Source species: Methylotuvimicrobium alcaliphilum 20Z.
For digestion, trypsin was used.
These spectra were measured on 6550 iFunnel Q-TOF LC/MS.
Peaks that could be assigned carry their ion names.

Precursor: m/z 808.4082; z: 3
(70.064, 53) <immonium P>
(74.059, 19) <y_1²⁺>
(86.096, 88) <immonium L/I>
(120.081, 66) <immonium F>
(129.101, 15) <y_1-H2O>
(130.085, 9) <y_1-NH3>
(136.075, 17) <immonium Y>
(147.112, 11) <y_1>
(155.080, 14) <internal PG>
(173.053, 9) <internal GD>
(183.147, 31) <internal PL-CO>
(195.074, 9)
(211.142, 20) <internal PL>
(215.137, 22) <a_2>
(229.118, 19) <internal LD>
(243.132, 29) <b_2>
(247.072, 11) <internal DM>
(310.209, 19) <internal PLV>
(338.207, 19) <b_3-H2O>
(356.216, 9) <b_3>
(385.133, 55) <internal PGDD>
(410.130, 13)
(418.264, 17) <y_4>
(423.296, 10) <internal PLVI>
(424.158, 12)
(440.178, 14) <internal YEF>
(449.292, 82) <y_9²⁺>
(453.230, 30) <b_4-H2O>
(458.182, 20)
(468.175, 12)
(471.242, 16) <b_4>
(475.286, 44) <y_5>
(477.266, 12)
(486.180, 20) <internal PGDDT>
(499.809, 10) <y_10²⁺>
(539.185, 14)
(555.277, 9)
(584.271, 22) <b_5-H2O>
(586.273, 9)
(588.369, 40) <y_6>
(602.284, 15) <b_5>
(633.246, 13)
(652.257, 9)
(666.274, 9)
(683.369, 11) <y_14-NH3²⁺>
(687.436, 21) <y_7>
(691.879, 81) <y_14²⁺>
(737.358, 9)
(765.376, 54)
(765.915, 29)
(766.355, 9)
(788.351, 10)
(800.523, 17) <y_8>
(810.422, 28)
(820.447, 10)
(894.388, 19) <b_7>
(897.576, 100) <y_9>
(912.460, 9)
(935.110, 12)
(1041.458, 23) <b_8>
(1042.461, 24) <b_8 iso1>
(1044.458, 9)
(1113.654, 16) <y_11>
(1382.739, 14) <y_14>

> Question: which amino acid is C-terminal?
It is lysine (K).

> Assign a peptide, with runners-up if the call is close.
ELLDMYEFPGDDTPLVIGSALK
Confidence: 0.90